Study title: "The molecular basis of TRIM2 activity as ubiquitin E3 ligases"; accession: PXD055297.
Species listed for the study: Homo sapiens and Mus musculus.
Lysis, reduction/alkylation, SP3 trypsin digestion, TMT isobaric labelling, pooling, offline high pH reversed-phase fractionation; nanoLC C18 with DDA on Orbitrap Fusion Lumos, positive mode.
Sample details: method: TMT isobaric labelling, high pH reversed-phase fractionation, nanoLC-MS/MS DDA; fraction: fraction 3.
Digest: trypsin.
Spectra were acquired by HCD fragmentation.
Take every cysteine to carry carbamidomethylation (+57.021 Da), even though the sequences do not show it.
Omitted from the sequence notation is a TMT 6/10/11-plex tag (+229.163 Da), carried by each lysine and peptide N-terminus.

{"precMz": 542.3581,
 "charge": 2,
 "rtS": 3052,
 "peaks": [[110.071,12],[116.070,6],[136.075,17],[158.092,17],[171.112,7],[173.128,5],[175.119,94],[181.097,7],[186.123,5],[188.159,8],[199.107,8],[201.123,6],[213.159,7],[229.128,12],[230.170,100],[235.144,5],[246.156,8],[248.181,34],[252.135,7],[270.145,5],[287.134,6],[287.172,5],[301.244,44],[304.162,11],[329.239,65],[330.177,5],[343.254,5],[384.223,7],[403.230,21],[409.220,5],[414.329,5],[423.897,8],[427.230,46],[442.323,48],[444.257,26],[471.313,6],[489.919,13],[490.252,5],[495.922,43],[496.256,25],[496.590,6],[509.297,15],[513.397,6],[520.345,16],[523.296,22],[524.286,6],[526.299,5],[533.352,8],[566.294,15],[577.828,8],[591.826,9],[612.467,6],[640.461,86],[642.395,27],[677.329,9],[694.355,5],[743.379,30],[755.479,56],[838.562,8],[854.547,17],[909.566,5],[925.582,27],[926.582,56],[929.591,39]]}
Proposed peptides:
- VIVVPTAR [90%]
Mods: only the fixed ones
Elemental formula: C47[13C]4H91N12[15N]O12
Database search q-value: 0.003
From protein: Isoleucine--tRNA ligase, mitochondrial (Iars2, Q8BIJ6)
Residues: 977-984
Order not fixed by the main ion series: P5-T6
Ions assigned: cleaved tag = 230.170 | y1 = 175.119 | b4 = 640.461 | b1 = 329.239 | y7 = 755.479 | b2 = 442.323 | y4-NH3 = 427.230 | a1 = 301.244 | y6 = 642.395 | y4 = 444.257 | y1-NH3 = 158.092 | y2-NH3 = 229.128 | precursor-H2O 2+ = 533.352 | b6 = 838.562 | y2 = 246.156 | internal-PT = 199.107 | internal-PT-H2O = 181.097 | internal-PTA-H2O = 252.135 | internal-IV = 213.159 | internal-PT-CO = 171.112 | a3 = 513.397 | a4 = 612.467 | a2 = 414.329 | y3-NH3 = 330.177 | y5-NH3 = 526.299 | internal-PTA = 270.145